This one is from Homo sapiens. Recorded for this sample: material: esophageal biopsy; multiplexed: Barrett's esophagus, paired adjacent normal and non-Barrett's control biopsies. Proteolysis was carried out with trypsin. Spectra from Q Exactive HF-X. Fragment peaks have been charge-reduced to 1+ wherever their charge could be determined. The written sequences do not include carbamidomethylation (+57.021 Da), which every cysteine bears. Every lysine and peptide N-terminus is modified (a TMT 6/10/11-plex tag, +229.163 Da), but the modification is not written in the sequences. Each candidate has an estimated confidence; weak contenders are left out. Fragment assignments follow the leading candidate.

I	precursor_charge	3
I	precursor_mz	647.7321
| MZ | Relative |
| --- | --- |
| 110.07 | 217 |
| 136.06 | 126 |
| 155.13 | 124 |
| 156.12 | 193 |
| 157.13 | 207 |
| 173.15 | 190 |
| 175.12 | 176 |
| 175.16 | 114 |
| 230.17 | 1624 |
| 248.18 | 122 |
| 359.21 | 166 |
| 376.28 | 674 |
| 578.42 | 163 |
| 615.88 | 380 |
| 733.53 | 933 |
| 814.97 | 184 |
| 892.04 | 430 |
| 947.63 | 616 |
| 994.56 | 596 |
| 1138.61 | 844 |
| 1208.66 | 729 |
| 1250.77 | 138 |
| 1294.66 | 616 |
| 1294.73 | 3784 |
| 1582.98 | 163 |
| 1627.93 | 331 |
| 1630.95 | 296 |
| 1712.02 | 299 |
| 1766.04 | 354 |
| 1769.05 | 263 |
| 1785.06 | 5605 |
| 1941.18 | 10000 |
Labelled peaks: 1941.18 -> parent, 230.17 -> intact tag, 733.53 -> y2, 1208.66 -> b6, 376.28 -> y1, 947.63 -> y4, 994.56 -> b4, 359.21 -> b1, 1582.98 -> y7
Peptide call: EYKDVDKK (high)
Mods: only the fixed ones | Chemical formula: C77[13C]16H153N15[15N]4O24 | Calculated mass: 1940.1754 Da | Precursor error: -0.5 ppm | Backbone bonds with an ion: 4 of 7 | Source protein: Adenylyl cyclase-associated protein 1 (CAP1, Q01518) | Organism: Homo sapiens | Order not fixed by the main ion series: Y2-D4, V5-D6